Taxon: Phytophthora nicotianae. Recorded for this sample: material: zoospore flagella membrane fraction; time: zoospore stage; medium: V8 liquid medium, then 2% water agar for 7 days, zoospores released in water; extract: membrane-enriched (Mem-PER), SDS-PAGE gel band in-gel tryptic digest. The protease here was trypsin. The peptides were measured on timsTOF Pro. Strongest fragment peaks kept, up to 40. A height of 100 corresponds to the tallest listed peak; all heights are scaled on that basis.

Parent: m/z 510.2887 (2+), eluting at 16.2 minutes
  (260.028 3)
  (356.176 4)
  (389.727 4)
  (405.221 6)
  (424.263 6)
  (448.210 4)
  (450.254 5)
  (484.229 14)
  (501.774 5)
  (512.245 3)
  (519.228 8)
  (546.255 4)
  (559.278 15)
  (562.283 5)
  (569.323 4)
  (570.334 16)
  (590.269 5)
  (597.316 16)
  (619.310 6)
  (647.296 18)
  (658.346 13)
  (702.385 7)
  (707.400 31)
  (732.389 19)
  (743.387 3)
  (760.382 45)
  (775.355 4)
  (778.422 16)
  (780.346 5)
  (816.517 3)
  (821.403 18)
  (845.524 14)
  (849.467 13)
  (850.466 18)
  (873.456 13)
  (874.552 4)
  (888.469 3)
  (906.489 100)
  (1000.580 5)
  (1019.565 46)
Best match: LGAAHFYIK
Reliability: firm
PTMs: none
Precursor error: +2.8 ppm
Intensity explained: 54%
Measured neutral mass: 1018.563 Da
Peak assignments: int(AHF) = 356.176 | b_5 = 450.254 | parent-NH3^2 = 501.774 | a_6 = 569.323 | y_4 = 570.334 | b_6 = 597.316 | y_5 = 707.400 | a_7 = 732.389 | b_7 = 760.382 | y_6 = 778.422 | y_7 = 849.467 | b_8 = 873.456 | y_8 = 906.489